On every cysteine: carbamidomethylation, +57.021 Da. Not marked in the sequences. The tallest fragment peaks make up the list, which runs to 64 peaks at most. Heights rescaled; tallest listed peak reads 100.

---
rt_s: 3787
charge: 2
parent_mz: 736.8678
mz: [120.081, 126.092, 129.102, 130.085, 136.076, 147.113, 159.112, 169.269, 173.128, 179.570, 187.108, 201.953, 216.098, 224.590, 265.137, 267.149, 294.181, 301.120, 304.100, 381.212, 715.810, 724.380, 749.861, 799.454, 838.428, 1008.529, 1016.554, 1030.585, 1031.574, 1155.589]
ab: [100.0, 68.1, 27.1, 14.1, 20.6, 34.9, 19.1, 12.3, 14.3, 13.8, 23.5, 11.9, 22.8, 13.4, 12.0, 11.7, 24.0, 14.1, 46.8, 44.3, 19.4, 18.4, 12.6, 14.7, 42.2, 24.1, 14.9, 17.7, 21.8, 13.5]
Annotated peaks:
147.113 y1
294.181 y2
381.212 y3
724.380 y6
838.428 y7
1008.529 y8
1155.589 y9
129.102 y1-H2O
130.085 y1-NH3
216.098 internal NT
120.081 imm. F
126.092 imm. K(ac)-NH3
Top hit: ESTFK(+42.01)NTEISFK
How sure: 0.99
Modifications: acetylation on K5; Elemental formula: C66H101N15O23; Calculated mass: 1471.7195 Da; Error: +1.1 ppm; Matched intensity: 58%; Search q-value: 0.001; Protein: Fatty acid-binding protein, adipocyte (Fabp4, P04117); Organism: Mus musculus; Neutral mass: 1471.721 Da; Peptide ends: one end was not made by the enzyme

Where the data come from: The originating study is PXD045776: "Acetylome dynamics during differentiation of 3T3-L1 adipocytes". Organism of origin: Mus musculus. Conditions of this sample: strain: 3T3-L1; material: differentiating adipocyte cells; extract: acetyl-lysine peptide immunoaffinity enrichment. The protein sample was treated with trypsin for digestion. Source instrument: Q Exactive HF.